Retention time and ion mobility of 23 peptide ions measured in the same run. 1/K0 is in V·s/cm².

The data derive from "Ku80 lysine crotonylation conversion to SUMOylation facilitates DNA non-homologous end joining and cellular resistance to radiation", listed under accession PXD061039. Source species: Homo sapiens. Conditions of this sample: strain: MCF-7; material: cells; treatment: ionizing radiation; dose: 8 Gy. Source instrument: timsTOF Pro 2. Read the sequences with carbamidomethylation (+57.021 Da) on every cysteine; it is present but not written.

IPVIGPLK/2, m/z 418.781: 36.5 min, 1/K0 0.763
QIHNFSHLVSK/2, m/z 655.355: 8.0 min, 1/K0 0.996
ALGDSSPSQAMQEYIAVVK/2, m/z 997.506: 61.2 min, 1/K0 1.191
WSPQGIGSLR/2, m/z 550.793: 32.0 min, 1/K0 0.870
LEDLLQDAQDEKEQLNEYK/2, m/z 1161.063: 47.7 min, 1/K0 1.267
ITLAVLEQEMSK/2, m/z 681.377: 56.3 min, 1/K0 0.991
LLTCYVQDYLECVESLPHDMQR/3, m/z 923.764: 80.4 min, 1/K0 1.106
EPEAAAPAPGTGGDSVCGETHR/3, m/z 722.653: 10.5 min, 1/K0 1.001
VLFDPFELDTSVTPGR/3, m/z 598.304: 77.7 min, 1/K0 0.918
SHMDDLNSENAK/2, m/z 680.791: 5.2 min, 1/K0 0.958
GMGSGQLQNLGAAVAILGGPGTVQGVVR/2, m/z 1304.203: 77.6 min, 1/K0 1.352
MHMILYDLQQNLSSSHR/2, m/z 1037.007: 46.7 min, 1/K0 1.224
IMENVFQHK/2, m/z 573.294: 17.0 min, 1/K0 0.919
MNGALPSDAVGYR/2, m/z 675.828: 25.3 min, 1/K0 0.956
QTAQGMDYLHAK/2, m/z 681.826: 11.3 min, 1/K0 1.013
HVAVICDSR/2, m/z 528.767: 5.8 min, 1/K0 0.875
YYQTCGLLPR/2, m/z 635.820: 29.5 min, 1/K0 0.951
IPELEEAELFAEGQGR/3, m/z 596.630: 60.4 min, 1/K0 0.899
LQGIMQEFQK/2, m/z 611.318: 35.2 min, 1/K0 0.924
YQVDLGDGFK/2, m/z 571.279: 34.8 min, 1/K0 0.883
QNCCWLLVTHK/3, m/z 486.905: 26.7 min, 1/K0 0.772
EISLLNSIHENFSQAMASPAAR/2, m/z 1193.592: 63.9 min, 1/K0 1.307
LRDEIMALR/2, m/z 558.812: 22.9 min, 1/K0 0.912